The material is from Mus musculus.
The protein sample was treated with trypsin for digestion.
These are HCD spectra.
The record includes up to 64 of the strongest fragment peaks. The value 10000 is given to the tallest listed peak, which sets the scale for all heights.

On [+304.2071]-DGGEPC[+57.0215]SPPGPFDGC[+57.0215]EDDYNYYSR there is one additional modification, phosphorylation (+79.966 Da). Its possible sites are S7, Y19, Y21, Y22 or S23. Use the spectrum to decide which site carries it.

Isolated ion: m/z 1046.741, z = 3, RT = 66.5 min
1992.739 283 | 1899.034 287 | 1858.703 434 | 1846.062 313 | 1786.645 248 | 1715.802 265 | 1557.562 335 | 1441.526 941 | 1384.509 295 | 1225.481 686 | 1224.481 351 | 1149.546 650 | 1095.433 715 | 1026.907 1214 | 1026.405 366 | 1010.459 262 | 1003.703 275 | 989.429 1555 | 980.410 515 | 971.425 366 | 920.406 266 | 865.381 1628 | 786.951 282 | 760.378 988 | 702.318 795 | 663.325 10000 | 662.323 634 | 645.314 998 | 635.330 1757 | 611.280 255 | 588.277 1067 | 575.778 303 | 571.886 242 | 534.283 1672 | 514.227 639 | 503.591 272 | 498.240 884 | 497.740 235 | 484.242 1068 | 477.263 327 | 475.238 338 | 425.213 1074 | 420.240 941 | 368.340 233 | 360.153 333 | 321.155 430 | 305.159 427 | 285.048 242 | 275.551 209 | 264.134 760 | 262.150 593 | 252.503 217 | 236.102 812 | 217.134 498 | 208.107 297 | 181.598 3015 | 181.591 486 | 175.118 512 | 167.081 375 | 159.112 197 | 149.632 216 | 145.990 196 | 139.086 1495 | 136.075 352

S7 bears the modification, and the peptide is [+304.2071]-DGGEPC[+57.0215]S[+79.9663]PPGPFDGC[+57.0215]EDDYNYYSR. It is S7, and not Y19, that fits y6 at 865.381, y8 at 1095.433 and y11 at 1441.526. The signal assigned to y4 at 588.277, y6 at 865.381 and y11 at 1441.526 is compatible with S7 and not with Y21. ion(s): y3 at 425.213, y4 at 588.277 and y6 at 865.381 | fits: S7 | does not fit: Y22.

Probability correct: 0.99
Ion assignments: 136.075 = immonium Y, 175.118 = y1, 262.150 = y2, 360.153 = internal PFD, 420.240 = b1, 425.213 = y3, 477.263 = b2, 514.227 = internal PGPFD, 534.283 = b3, 588.277 = y4, 611.280 = internal PPGPFD, 635.330 = a4, 645.314 = b4-H2O, 663.325 = b4, 702.318 = y5, 760.378 = b5, 865.381 = y6, 920.406 = b6, 980.410 = y7, 989.429 = b7-H3PO4, 1026.405 = y17²⁺, 1095.433 = y8, 1224.481 = y9, 1384.509 = y10, 1441.526 = y11